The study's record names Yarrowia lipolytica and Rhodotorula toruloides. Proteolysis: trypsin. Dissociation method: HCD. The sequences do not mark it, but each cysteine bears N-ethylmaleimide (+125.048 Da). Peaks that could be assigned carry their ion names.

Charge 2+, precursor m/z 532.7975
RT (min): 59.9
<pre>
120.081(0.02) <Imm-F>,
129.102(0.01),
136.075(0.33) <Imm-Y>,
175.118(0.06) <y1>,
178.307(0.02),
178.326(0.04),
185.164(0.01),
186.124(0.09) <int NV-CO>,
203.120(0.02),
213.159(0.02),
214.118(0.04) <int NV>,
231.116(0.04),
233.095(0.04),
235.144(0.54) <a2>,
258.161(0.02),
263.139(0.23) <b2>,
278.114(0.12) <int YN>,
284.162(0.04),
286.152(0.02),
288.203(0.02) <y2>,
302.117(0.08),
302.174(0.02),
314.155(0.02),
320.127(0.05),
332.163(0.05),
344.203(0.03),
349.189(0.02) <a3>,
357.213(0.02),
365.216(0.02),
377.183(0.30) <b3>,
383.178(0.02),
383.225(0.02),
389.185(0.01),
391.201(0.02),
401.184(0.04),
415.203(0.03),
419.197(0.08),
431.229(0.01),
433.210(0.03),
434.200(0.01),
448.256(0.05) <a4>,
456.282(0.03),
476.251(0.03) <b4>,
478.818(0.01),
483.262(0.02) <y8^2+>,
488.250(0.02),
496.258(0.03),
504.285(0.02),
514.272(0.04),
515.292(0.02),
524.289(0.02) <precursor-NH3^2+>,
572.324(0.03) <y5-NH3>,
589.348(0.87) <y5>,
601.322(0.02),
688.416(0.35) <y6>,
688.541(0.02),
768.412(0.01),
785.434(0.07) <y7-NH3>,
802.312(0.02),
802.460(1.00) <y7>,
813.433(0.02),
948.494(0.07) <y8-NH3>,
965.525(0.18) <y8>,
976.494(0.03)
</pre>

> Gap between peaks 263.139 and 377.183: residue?
The spacing comes out at 114.044. That corresponds to asparagine (N), residue mass 114.043.

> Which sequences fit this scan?
VYNVGPFLR
Match confidence: confident

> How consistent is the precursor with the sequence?
Error in ppm: -1.0 (calculated m/z 532.7980).

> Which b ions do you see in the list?
b2, b3 and b4.

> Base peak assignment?
The peak at m/z 802.460 belongs to y7, i.e. the last 7 residues (NVGPFLR), charge 1+.